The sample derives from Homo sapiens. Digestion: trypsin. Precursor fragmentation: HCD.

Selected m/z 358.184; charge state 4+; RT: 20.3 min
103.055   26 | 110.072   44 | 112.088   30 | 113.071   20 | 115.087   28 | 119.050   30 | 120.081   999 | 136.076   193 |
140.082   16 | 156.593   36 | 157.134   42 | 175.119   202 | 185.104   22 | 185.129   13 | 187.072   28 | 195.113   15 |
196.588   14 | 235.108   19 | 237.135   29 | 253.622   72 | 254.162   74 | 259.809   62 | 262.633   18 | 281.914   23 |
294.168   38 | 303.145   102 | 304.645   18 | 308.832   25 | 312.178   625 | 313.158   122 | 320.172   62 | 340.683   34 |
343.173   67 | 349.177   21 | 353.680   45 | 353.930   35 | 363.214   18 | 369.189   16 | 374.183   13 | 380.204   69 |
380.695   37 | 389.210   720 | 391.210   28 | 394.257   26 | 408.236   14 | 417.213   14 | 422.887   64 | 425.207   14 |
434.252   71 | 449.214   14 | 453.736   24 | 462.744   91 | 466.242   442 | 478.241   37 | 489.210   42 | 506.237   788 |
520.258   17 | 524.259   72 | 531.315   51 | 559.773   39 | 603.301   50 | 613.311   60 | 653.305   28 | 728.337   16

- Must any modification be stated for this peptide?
  No, nothing to report.

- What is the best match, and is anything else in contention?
  YRADFPRPDHR
ID confidence: very high, 99%
Other possibilities: n/a

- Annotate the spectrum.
  y1 (175.119); y2 (312.178); y2^2 (156.593); y4 (524.259); y4^2 (262.633); y5^2 (340.683); y6^2 (389.210); y6^3 (259.809); y7^2 (462.744); y7^3 (308.832); y8^2 (520.258); y10^3 (422.887); b2 (320.172); b3 (391.210); b4 (506.237); b4^2 (253.622); b5 (653.305); b7^2 (453.736); b9^2 (559.773); y2-H2O (294.168); y6-H2O^2 (380.204); y6-NH3^2 (380.695); b2-NH3 (303.145); b3-NH3 (374.183); b4-NH3 (489.210); a3 (363.214); a4 (478.241); p-H2O^4 (353.680); p-NH3^4 (353.930); int. AD (187.072); int. PR (254.162); int. RAD (343.173); int. RPD (369.189); int. PRPD (466.242); int. PRPDH (603.301); immonium H (110.072); immonium R-NH3 (112.088); immonium F (120.081); immonium Y (136.076)

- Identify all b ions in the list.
  b2, b3, b4, b5, b7 and b9.